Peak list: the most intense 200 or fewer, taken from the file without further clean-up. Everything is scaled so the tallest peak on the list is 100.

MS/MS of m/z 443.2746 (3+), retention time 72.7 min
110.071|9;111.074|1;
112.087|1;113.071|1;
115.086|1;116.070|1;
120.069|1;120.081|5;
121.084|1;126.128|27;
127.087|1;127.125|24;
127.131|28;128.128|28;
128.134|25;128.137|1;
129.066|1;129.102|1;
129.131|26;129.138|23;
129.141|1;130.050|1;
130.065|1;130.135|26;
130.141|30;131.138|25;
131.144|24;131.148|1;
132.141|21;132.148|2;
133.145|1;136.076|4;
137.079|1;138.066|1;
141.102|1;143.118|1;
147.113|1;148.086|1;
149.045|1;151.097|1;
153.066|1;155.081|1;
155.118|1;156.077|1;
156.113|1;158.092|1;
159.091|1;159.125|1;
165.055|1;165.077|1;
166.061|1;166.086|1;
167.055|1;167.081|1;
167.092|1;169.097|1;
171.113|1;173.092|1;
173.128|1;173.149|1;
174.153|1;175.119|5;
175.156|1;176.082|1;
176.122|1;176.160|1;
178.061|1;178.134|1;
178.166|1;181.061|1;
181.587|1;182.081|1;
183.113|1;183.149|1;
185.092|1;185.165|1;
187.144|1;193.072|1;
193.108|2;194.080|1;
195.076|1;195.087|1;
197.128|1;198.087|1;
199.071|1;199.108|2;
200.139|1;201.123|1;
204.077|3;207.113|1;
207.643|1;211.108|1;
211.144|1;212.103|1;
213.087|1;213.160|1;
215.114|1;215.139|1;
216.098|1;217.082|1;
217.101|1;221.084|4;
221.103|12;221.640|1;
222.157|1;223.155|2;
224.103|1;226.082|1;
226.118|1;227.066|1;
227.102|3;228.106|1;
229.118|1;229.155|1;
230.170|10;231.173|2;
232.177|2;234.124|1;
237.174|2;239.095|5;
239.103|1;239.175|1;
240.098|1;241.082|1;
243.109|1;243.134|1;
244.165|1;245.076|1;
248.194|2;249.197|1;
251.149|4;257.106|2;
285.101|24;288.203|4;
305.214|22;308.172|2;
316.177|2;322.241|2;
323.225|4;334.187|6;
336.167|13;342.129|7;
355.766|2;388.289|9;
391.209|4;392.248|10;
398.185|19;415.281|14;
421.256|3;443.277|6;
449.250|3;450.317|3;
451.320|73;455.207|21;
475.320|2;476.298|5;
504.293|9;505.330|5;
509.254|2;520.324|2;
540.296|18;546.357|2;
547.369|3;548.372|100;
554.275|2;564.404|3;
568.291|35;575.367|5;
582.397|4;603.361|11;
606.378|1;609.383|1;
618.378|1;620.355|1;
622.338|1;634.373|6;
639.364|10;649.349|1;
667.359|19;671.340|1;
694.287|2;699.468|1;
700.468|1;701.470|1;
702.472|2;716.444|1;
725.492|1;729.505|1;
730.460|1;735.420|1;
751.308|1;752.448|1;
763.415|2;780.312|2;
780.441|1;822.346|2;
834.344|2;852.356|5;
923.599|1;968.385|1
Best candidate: M[Oxidation]HLGLVIPK[TMTpro] (0.55); else MH[Oxidation]LGLVIPK[TMTpro] (0.40)
Same sequence; the site is what is uncertain.
Protein match: Aspartyl/asparaginyl beta-hydroxylase (Asph, Q8BSY0); Protein positions: 672-680; Species: Mus musculus
Peak assignments, assuming the first:
mz,ion
110.071,H immonium
111.074,H immonium isotope
126.128,reporter ion
127.125,reporter ion
127.131,reporter ion
128.128,reporter ion
128.134,reporter ion
128.137,reporter ion
129.131,reporter ion
129.138,reporter ion
129.141,reporter ion
130.135,reporter ion
130.141,reporter ion
131.138,reporter ion
131.144,reporter ion
131.148,reporter ion
132.141,reporter ion
132.148,reporter ion
133.145,reporter ion
143.118,int LG-CO
171.113,int LG
183.149,int IP-CO
185.165,int LV-CO
211.144,int IP
213.160,int LV
221.103,b2-CH4SO
223.155,int HL-CO
251.149,int HL
257.106,a2
285.101,b2
305.214,intact tag
308.172,int HLG
334.187,b6²⁺
391.209,b4-CH4SO
398.185,b3
421.256,int HLGL
443.277,parent³⁺
451.320,y1
455.207,b4
504.293,b5-CH4SO
540.296,a5
548.372,y2
568.291,b5
603.361,b6-CH4SO
639.364,a6
649.349,b6-H2O
667.359,b6
716.444,b7-CH4SO
752.448,a7
780.441,b7

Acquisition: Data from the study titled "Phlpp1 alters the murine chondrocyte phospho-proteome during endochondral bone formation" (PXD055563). Sample source (organism): Mus musculus. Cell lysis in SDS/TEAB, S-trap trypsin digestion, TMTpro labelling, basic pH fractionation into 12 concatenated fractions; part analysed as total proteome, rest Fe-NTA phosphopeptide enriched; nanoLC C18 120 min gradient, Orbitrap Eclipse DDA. The sample was digested using trypsin.